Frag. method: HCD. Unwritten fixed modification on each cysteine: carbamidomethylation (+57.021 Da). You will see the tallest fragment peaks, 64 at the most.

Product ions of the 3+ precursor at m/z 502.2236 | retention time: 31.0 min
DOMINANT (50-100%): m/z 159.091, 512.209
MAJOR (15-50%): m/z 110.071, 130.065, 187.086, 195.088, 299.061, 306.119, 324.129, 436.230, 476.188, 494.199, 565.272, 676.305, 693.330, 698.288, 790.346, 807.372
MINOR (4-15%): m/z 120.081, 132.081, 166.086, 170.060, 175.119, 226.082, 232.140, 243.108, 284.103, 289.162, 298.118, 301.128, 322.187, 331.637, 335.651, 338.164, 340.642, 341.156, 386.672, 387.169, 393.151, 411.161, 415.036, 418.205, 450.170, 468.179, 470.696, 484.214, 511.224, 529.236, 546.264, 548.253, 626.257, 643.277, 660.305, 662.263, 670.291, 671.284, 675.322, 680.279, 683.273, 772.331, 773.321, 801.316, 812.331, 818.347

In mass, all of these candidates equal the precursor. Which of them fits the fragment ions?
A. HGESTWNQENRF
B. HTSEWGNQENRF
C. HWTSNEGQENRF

Choice A, HGESTWNQENRF.

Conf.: almost certain
Explained peaks: 166.09 y1, 322.19 y2, 436.23 y3, 565.27 y4, 693.33 y5, 807.37 y6, 195.09 b2, 324.13 b3, 411.16 b4, 512.21 b5, 698.29 b6, 812.33 b7, 470.70 b8²⁺, 670.29 b11²⁺, 675.32 y5-H2O, 676.31 y5-NH3, 338.16 y5-H2O²⁺, 790.35 y6-NH3, 306.12 b3-H2O, 393.15 b4-H2O, 494.20 b5-H2O, 680.28 b6-H2O, 340.64 b6-H2O²⁺, 484.21 a5, 243.11 internal-NQ, 301.13 internal-WN, 110.07 immonium H, 120.08 immonium F, 159.09 immonium W